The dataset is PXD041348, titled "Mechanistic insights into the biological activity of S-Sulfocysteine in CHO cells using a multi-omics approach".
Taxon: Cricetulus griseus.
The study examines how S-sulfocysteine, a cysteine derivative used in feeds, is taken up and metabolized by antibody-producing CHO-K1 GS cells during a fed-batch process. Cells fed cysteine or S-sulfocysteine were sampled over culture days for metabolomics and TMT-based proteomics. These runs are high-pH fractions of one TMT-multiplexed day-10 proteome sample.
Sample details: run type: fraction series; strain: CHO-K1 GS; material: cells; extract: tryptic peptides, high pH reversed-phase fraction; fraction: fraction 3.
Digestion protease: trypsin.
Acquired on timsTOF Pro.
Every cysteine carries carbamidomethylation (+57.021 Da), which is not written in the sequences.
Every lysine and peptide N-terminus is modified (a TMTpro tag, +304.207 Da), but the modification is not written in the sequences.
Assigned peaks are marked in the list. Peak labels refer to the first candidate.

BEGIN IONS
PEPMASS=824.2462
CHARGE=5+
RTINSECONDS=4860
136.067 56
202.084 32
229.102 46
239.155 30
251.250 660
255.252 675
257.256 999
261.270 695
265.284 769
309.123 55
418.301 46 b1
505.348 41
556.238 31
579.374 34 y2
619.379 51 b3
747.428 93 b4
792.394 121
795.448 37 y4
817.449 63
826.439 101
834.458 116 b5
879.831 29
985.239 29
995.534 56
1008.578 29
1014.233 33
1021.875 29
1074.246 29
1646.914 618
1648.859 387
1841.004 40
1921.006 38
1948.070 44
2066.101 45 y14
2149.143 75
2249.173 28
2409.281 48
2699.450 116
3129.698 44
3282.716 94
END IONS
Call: LSNQSPM[Oxidation]SPEKEVESKPGEPGGQTDQK - 0.90
Mods: oxidation on M7
Molecular formula: C151[13C]28H294N38[15N]8O60S
Calculated monoisotopic mass: 4116.1791 Da
Mass error: +3.8 ppm
Intensity explained: 6%
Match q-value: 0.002
Residues whose order the peaks leave open: S2-N3, P6-V13, E14-Q23, T24-D25, Q26-K27